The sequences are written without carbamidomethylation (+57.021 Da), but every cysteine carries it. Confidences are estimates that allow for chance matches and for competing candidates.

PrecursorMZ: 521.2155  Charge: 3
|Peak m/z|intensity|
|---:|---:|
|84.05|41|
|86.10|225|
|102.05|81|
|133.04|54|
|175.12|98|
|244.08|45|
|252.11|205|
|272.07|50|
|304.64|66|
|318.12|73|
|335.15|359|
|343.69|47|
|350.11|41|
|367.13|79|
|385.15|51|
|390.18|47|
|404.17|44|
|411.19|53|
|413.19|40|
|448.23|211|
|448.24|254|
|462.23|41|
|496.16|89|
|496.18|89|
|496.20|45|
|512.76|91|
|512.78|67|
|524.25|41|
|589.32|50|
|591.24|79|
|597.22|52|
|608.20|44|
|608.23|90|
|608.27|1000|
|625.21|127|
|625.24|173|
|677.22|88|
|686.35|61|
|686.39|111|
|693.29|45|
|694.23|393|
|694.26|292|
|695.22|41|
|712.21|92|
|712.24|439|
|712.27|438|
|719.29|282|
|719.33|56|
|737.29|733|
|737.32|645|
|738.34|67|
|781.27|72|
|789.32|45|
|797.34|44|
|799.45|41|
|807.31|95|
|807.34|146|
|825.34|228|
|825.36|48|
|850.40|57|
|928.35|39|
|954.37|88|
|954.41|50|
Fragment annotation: [(175.12, "y1 +R"), (335.15, "y2 +C"), (448.24, "y3 +L"), (608.27, "y4 +C"), (304.64, "y4++"), (737.32, "y5 +E"), (850.40, "y6 +L"), (252.11, "b2 +NH"), (367.13, "b3 +D"), (496.18, "b4 +E"), (625.21, "b5 +E"), (712.24, "b6 +S"), (825.34, "b7 +L"), (954.37, "b8 +E"), (694.26, "b11++ +CLC"), (318.12, "y2-NH3"), (591.24, "y4-NH3"), (719.29, "y5-H2O"), (350.11, "b3-NH3"), (608.20, "b5-NH3"), (694.23, "b6-H2O"), (695.22, "b6-NH3"), (807.34, "b7-H2O"), (404.17, "b7-H2O++"), (797.34, "a7"), (84.05, "Imm-E-H2O"), (86.10, "Imm-L/I"), (133.04, "Imm-C(cam)")]
Hits:
  NHDEESLECLCR, very strong, 99%
PTMs: only the fixed ones | Precursor error: -3.2 ppm | Share of listed intensity explained: 62% | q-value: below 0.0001 | Order not fixed by the main ion series: N1-H2

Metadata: The sample originates from Homo sapiens. Sample details: material: induced pluripotent stem cells; strain: 32R1-P32. The proteins had been digested by trypsin. Instrument used: TripleTOF 5600.